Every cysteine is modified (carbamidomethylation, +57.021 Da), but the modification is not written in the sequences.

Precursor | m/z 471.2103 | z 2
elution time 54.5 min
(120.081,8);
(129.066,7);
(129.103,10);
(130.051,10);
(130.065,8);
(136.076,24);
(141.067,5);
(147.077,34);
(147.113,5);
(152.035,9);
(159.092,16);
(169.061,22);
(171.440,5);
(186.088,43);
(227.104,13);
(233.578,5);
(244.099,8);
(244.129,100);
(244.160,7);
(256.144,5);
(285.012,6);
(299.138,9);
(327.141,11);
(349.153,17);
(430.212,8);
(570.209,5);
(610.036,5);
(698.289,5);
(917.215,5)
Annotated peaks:
147.077,y1
244.129,y2
430.212,y3
186.088,b2
349.153,b3
698.289,b5
129.066,y1-H2O
130.051,y1-NH3
227.104,y2-NH3
169.061,b2-NH3
136.076,imm Y
159.092,imm W
ID: GQYYWPQ - 0.99
Matched intensity: 72%
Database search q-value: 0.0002
Organism: Aspergillus oryzae
Neutral mass: 940.406 Da
Residues whose order the peaks leave open: G1-Q2

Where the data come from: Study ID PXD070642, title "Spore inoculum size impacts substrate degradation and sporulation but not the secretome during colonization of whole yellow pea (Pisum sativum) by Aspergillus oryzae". The study's record names Lathyrus oleraceus and Aspergillus oryzae RIB40. Experimental condition: material: aqueous extract of colonized pea; time: 7 days; medium: whole yellow pea (solid-state fermentation). Proteolytic enzyme: trypsin. Instrument of acquisition: Orbitrap Exploris 480.